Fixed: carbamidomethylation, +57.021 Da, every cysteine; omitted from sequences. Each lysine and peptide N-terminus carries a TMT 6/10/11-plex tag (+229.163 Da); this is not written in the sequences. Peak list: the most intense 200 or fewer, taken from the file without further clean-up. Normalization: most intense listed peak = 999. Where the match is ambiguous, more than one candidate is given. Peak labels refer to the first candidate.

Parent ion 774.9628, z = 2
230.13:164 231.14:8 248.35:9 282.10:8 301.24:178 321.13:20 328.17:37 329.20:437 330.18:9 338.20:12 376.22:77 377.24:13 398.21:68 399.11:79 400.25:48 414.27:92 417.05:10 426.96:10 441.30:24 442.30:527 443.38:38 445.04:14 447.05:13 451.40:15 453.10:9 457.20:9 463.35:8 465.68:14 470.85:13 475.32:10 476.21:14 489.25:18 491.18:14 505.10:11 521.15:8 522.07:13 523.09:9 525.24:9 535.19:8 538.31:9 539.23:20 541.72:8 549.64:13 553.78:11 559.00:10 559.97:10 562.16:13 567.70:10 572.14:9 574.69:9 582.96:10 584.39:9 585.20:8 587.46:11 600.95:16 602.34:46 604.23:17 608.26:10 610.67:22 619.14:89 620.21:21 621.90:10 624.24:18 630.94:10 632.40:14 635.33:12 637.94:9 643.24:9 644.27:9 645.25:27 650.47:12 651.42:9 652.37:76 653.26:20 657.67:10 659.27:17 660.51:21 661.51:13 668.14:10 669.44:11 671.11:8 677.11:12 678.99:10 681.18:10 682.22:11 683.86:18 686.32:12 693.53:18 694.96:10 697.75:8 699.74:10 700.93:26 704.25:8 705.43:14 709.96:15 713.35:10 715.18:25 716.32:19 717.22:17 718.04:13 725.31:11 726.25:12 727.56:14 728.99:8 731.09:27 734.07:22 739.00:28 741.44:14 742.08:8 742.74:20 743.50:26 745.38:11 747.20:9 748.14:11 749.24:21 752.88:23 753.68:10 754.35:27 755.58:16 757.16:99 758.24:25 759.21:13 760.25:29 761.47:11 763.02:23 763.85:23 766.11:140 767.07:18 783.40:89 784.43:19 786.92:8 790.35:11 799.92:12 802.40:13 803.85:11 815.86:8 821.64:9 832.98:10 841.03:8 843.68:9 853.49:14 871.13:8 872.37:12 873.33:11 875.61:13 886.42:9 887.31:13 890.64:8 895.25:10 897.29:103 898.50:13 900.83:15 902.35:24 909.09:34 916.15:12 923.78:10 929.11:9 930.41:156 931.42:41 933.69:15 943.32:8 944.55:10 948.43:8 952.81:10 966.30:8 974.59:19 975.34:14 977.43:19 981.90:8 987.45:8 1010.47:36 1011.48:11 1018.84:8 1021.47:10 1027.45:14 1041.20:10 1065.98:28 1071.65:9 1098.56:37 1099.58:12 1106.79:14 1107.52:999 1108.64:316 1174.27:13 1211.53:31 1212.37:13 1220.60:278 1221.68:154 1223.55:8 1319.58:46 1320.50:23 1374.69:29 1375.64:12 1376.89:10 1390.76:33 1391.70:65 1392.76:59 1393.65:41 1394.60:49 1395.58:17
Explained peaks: 301.24 (a1), 329.20 (b1), 414.27 (a2), 442.30 (b2), 443.38 (b2 13C), 539.23 (b3), 619.14 (y5), 620.21 (y5 13C), 652.37 (b4), 653.26 (b4 13C), 749.24 (y6-NH3), 766.11 (precursor-H2O++), 783.40 (b5), 784.43 (b5 13C), 897.29 (y7), 930.41 (b6), 931.42 (b6 13C), 1010.47 (y8), 1011.48 (y8 13C), 1098.56 (b8), 1099.58 (b8 13C), 1107.52 (y9), 1108.64 (y9 13C), 1211.53 (b9), 1212.37 (b9 13C), 1220.60 (y10), 1221.68 (y10 13C), 1374.69 (b10), 1375.64 (b10 13C)
Hits:
#1 VLPIMFPALYR - very high
Calculated monoisotopic mass: 1547.9101 Da
Explained intensity: 57%
Cleavages seen: 9 of 10
Protein: Serine/threonine-protein phosphatase 2A 56 kDa regulatory subunit delta isoform (PPP2R5D, Q14738)
Protein's organism: Homo sapiens
Precursor neutral mass: 1547.911 Da
Residues whose order the peaks leave open: P7-A8

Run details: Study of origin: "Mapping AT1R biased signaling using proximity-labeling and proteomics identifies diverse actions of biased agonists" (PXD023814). The biological material was derived from Homo sapiens. Conditions of this sample: material: cells (streptavidin-enriched proximity-labeled proteins); genotype: doxycycline-inducible AT1R-APEX overexpression; extract: biotin-streptavidin enrichment; method: TMT multiplexed labeling, Orbitrap. The peptides result from digestion with trypsin. Which fragmentation method? CID. Fragment masses are of low resolution, good to about 0.5 m/z.